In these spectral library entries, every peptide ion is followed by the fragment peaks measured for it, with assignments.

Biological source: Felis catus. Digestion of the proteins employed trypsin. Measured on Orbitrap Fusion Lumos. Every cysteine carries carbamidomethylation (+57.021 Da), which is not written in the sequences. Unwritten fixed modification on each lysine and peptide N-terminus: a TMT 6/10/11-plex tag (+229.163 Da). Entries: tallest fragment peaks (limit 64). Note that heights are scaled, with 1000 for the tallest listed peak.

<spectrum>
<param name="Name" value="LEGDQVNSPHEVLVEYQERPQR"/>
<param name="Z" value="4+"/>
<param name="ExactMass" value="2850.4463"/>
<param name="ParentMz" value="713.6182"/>
<mass_to_charge>773.4035 890.4580 772.4014 644.3434 1183.5792 990.9952 244.1649 708.8821 841.9321 871.4697 933.9744 709.3679 754.3951 561.6245 985.5117 235.1185 659.3477 593.9750 230.1697 1072.5447 709.6132 488.7508 472.2951 718.3539 661.3707 653.8318 767.8865 400.2296 136.0752 110.0708 853.4637 175.1183 959.4664 982.4816 1088.5083 1269.6672 1268.6791 709.1152 824.4310 591.3328 704.8574 1054.5320 1187.5773 345.1964 529.3185 343.2538 602.8076 1040.5292 705.1094 278.6688 668.3463 207.1230 705.3826 364.1604 556.3323 267.1083 764.3962 536.7745 226.1545 744.4060 492.2650 631.3216 1044.5525 843.4730</mass_to_charge>
<height>1000 866 827 643 600 492 479 455 442 341 293 286 251 247 243 239 231 222 208 199 184 180 159 149 146 145 142 138 137 129 122 114 114 113 112 111 110 109 108 105 102 98 94 93 90 88 86 82 77 75 74 73 73 72 71 70 70 68 68 68 67 65 64 63</height>
<annotation>"y12^2+" "y14^2+" "b5" "b4" "" "y16^2+" "" "y11^2+" "y13^2+" "b6" "y15^2+" "precursor-NH3^4+" "b5-H2O" "y13^3+" "b7" "int. PH" "y10^2+" "y14^3+" "tag ion" "b8" "precursor-NH3^4+ 13C" "y7^2+" "b2" "b11^2+" "" "b10^2+" "b12^2+" "y3" "immonium Y" "immonium H" "b6-H2O" "y1" "y7-NH3" "y16-NH3^2+" "y8-NH3" "" "" "precursor-H2O^4+" "b13^2+" "" "" "b8-H2O" "y9-NH3" "" "b3" "b1" "y9^2+" "y17^2+" "" "y4^2+" "y5-NH3" "int. PH-CO" "" "int. PHE" "y4" "int. HE" "y12-H2O^2+" "" "" "a5" "" "" "a8" "a6"</annotation>
</spectrum>
Confidence: confident, 99%

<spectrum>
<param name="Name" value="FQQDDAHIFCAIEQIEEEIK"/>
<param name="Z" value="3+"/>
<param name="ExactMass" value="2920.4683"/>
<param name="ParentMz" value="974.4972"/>
<mass_to_charge>536.2552 230.1696 934.4432 110.0708 618.3105 376.2747 639.3109 120.0804 863.4062 1048.5654 343.2536 814.4661 1330.6262 902.4078 1309.6305 764.8837 1605.6949 592.7982 1071.5056 489.3603 522.2596 861.4578 965.4660 844.4811 700.8420 666.3312 781.8660 515.3043 1104.4639 136.0754 1329.6312 1046.5352 988.5399 989.5688 961.5377 315.2578 732.3420 175.1183 876.4883 510.2638 1308.6256 736.3601 701.3811 579.3160 1117.6223 1030.5603 901.4000 536.2972 561.2953 1685.1307 1993.2292 1789.8054 629.8120 1709.0979 746.3511 178.2410 1216.5410 747.4439 987.5287 1635.5707 363.1956 1267.7946 1219.3022 1078.2854</mass_to_charge>
<height>1000 869 699 679 664 597 444 420 379 353 343 339 321 321 320 304 290 287 285 284 269 258 250 246 242 220 218 217 206 203 196 195 194 185 184 183 180 174 166 164 162 158 149 149 145 144 140 140 136 132 130 126 124 123 122 121 121 120 118 116 115 115 114 112</height>
<annotation>"b7^2+" "tag ion" "b6" "immonium H" "" "y1" "" "immonium F" "b5" "" "" "" "" "" "" "" "" "b8^2+" "b7" "y2" "" "" "" "" "" "b9^2+" "b11^2+" "" "" "" "" "" "" "y6" "" "" "" "" "y5" "" "" "" "" "" "y7" "" "" "" "" "" "" "" "" "" "b10^2+" "" "" "y4" "" "" "" "" "" ""</annotation>
</spectrum>
Confidence: confident, 99%

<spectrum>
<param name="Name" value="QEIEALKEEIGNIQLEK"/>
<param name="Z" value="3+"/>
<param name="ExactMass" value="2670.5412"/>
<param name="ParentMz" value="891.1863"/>
<mass_to_charge>230.1698 1257.7098 907.0073 764.9342 376.2755 110.0709 505.3184 963.5509 559.2667 248.1803 746.4568 1030.6064 120.0805 972.0743 358.2286 1148.6465 1157.6556 487.2697 700.4122 858.9877 1093.1451 885.1761 821.4761 136.0755 800.4363 849.9903 1027.5800 750.9383 635.8905 618.4034 457.2199 1084.1216 807.4744 1249.2047 834.4209 1013.5762 913.5197 1143.6893 1213.1794 776.3783 729.3950 636.3583 719.3615 600.3528 1462.6473 858.5060 1641.9525 838.8100 949.5497 1372.7307 1421.7323 973.5928 1767.7318 859.5451 670.4059 936.5630 877.5810 264.0566 188.1590 518.2763 175.1184 227.1017 279.7676 191.4434</mass_to_charge>
<height>1000 896 712 615 574 536 464 413 340 312 309 305 304 286 276 274 266 265 252 231 231 230 228 223 221 215 212 210 197 184 183 166 163 163 153 150 150 149 142 141 138 137 122 118 116 115 114 112 109 109 108 104 103 103 102 97 94 88 86 85 84 82 81 71</height>
<annotation>"tag ion" "" "b12^2+" "b9^2+" "y1" "" "y2" "b13^2+" "" "" "y4" "y7" "" "y13^2+" "b1" "b16^2+" "y16^2+" "b2" "b8^2+" "" "y15^2+" "precursor-H2O^3+" "b10^2+" "" "b5" "b11^2+" "b14^2+" "" "b7^2+" "y3" "" "b15^2+" "" "" "" "y7-NH3" "b6" "y8" "" "" "b4" "" "" "b3" "" "" "b10" "" "" "" "" "y6" "" "y5" "" "y12^2+" "" "" "" "" "" "" "" ""</annotation>
</spectrum>
Confidence: confident, 99%